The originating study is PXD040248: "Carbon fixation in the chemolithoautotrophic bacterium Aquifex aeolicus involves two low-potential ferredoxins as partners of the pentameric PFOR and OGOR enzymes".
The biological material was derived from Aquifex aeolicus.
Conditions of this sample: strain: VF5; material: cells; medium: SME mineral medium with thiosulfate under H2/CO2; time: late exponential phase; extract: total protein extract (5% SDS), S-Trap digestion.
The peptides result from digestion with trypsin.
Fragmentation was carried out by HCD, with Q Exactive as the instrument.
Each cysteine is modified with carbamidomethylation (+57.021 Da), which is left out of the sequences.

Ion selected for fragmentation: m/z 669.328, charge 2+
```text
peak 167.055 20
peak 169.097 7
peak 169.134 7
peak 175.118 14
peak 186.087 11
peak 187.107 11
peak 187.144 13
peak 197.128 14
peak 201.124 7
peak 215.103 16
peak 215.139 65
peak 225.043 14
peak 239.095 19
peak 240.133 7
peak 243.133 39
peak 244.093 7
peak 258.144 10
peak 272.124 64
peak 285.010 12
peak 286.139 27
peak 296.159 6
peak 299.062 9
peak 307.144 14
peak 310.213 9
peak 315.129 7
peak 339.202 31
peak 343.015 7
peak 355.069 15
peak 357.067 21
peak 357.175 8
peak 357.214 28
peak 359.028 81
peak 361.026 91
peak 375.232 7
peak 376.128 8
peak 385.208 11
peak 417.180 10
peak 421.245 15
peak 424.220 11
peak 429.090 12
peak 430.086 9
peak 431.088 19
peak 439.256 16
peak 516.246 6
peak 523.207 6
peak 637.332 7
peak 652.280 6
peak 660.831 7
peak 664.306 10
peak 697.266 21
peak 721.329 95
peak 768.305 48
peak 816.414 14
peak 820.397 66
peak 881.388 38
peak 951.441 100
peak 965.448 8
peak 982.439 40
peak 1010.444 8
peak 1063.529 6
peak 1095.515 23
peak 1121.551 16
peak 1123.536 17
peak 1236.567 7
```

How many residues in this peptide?
Length: 11 residues.

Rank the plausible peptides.
EIITLACTECK
How sure: 0.99
Alternative assignments: none

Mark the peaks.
{"215.139": "a2+", "768.305": "y6+", "982.439": "y8+", "243.133": "b2+", "881.388": "y7+", "1095.515": "y9+", "697.266": "y5+", "439.256": "b4-H2O+", "307.144": "y2+"}
Another precursor seems to contribute: VDGIMVGCETVR, charge 2, m/z 668.32; its peaks: y1+ 175.118, b2+ 215.103, b3+ 272.124, b4+ 385.208, b5+ 516.246, y5+ 664.306, y6+ 721.329, y7+ 820.397, y8+ 951.441, y10+ 1121.551, y11+ 1236.567